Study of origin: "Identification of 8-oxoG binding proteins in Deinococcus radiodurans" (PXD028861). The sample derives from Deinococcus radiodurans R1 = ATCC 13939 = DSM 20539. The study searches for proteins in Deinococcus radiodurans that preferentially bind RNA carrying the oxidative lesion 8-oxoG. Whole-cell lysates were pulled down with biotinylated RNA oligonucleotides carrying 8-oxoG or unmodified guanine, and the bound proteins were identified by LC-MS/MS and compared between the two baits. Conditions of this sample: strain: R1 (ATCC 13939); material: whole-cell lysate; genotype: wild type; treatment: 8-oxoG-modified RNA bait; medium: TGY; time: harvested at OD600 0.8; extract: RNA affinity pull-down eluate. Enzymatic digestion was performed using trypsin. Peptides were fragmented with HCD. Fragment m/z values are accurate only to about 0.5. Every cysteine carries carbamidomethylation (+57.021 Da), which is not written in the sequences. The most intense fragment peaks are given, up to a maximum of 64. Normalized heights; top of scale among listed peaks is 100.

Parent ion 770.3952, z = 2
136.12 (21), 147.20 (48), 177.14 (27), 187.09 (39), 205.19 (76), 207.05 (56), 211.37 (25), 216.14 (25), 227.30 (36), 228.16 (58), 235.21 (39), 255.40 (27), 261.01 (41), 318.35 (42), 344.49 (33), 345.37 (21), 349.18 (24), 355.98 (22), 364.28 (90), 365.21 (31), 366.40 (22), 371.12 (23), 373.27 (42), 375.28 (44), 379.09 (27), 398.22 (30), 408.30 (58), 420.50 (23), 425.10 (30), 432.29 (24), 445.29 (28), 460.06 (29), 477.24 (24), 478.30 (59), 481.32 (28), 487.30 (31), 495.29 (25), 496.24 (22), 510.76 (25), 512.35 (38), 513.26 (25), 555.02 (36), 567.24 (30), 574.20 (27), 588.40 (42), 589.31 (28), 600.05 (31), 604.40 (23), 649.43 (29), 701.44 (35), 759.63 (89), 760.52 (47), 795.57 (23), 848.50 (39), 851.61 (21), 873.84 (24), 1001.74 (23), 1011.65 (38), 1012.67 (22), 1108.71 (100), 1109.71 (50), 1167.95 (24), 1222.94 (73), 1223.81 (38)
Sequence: GFINPYFITNPEK - firm
Modified residues: none | Formula: C74H106N16O20 | Precursor error: -0.7 ppm | Cleavages seen: 10 of 12 | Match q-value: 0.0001 | Protein: Chaperonin GroEL (groEL, Q9RWQ9) | Protein positions: 196-208 | Taxon: Deinococcus radiodurans | Measured neutral mass: 1538.776 Da
Peak annotations: immonium Y at 136.12, y1 at 147.20, a2 at 177.14, b2-H2O at 187.09, b2 at 205.19, b3 at 318.35, y3 at 373.27, y7++ at 425.10, b4 at 432.29, y4 at 487.30, b5-NH3 at 512.35, y9++ at 555.02, y5 at 588.40, y6 at 701.44, y7 at 848.50, y8 at 1011.65, y8 isotope at 1012.67, y9 at 1108.71, y9 isotope at 1109.71